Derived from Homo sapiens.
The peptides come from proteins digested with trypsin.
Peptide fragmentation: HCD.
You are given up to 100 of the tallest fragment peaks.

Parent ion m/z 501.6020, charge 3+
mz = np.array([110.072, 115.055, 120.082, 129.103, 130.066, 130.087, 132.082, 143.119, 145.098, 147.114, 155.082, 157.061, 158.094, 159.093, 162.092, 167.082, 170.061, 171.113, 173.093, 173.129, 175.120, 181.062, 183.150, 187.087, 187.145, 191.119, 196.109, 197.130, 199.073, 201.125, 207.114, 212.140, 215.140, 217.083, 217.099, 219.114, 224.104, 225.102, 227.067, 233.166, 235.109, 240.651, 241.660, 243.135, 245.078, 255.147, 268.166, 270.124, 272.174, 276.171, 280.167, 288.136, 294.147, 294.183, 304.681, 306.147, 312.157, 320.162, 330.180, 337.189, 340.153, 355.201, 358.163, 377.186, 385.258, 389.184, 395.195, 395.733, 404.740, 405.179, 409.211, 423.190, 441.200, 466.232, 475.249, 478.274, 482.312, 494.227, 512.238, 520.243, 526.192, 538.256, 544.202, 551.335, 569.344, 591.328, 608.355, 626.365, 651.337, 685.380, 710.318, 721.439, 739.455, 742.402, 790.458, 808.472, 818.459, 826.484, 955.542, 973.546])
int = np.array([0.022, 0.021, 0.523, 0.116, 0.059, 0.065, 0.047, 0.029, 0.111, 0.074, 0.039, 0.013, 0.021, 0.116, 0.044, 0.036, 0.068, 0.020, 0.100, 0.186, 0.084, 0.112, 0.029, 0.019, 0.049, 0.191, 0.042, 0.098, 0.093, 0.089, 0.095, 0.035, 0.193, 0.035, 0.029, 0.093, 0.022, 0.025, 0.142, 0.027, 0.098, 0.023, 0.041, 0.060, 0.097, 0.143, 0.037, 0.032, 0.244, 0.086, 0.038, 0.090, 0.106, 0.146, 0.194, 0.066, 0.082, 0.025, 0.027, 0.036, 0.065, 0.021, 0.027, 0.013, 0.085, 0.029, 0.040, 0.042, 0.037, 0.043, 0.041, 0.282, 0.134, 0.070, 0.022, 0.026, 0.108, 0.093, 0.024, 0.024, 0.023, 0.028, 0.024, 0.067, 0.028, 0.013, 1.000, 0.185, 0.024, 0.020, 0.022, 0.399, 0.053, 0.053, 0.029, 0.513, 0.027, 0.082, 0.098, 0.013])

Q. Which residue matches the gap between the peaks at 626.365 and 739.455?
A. The spacing of 113.090 matches leucine or isoleucine (L/I), whose residue mass is 113.084.

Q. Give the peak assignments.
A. y1 175.120, y2 272.174, y3 385.258, y4 482.312, y4(2+) 241.660, y5 569.344, y6 626.365, y7 739.455, y8 826.484, y9 973.546, b2 245.078, b3 358.163, y1-17 158.094, y2-17 255.147, y5-18 551.335, y5-18(2+) 276.171, y6-18 608.355, y6-18(2+) 304.681, y7-18 721.439, y8-18 808.472, y8-18(2+) 404.740, y9-18 955.542, y9-18(2+) 478.274, b2-18 227.067, b3-18 340.153, b4-18 441.200, b5-18 512.238, a2 217.083, int LG-28 143.119, int TA-28 145.098, int TA-18 155.082, int LG 171.113, int TA 173.093, int SL-28 173.129, int LT-28 187.145, int AF-28 191.119, int LT-18 197.130, int SL 201.125, int FS-28 207.114, int LT 215.140, int FS-18 217.099, int AF 219.114, int FS 235.109, int AFS-18 288.136, int AFS 306.147, int TAF 320.162, int LGSP 355.201, imm(F) 120.082

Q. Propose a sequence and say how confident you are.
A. EDLTAFSLGSPLPR
Reliability: confident

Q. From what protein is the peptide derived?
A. Amine oxidase [copper-containing] 2 (AOC2, O75106), residues 568 to 581.

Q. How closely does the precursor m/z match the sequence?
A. m/z (calc) = 501.5998; error = +4.3 ppm.

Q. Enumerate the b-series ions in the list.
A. b2 and b3.